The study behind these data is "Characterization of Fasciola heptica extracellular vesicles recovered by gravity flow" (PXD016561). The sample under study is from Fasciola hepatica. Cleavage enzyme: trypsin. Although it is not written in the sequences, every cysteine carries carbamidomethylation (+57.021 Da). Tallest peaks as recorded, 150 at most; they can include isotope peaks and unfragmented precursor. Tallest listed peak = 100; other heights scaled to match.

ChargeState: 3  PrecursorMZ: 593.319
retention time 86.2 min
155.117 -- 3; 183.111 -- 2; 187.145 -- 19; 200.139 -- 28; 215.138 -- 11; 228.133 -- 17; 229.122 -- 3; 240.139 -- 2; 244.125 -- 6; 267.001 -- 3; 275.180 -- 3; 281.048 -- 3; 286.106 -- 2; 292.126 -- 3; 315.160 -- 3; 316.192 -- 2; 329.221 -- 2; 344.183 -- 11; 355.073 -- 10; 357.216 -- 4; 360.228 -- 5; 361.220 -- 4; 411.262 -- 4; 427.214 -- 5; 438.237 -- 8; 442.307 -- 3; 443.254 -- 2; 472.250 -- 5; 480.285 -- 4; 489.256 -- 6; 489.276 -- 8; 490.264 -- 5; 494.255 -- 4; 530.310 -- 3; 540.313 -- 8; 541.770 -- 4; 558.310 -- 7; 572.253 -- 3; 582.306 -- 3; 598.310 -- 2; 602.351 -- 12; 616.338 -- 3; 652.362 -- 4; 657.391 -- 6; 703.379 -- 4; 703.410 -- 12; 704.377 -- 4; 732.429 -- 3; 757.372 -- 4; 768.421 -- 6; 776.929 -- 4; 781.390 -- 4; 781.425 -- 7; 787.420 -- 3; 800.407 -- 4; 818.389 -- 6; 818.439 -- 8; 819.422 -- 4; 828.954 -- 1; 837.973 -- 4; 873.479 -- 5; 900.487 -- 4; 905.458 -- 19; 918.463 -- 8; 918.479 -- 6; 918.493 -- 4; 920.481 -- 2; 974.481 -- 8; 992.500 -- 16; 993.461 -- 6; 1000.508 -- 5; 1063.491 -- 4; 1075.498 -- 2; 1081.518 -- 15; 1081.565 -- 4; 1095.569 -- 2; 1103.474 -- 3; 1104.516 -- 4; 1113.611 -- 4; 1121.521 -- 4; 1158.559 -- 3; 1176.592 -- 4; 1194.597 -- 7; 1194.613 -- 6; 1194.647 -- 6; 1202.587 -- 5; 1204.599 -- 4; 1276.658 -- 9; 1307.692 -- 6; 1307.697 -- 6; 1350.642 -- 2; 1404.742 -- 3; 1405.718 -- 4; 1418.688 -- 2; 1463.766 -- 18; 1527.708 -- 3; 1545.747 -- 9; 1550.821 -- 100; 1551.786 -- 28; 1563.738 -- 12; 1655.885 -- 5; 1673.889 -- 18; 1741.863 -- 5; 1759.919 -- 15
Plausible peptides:
#1 NISGVILYHETLYQK, probability 99%
Modifications: none
Chemical formula: C82H128N20O24
Calculated mass: 1776.9410 Da
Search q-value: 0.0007
Species: Fasciola hepatica
Residues the ladder does not order: N1-I2, G4-V5, T11-L12, Y13-K15
Fragment matches: y3 = 438.237 | y5 = 652.362 | y6 = 781.390 | y7 = 918.463 | y8 = 1081.518 | y9 = 1194.613 | y10 = 1307.697 | y12 = 1463.766 | y13 = 1550.821 | b2 = 228.133 | b3 = 315.160 | y9-H2O = 1176.592 | a2 = 200.139
Probable second peptide in the scan: TITLEVESSDTIENVK/3 at m/z 593.31, with b2 = 215.138 | b5 = 558.310 | y5 = 602.351 | y8 = 905.458 | y10 = 1121.521 | b13 = 1418.688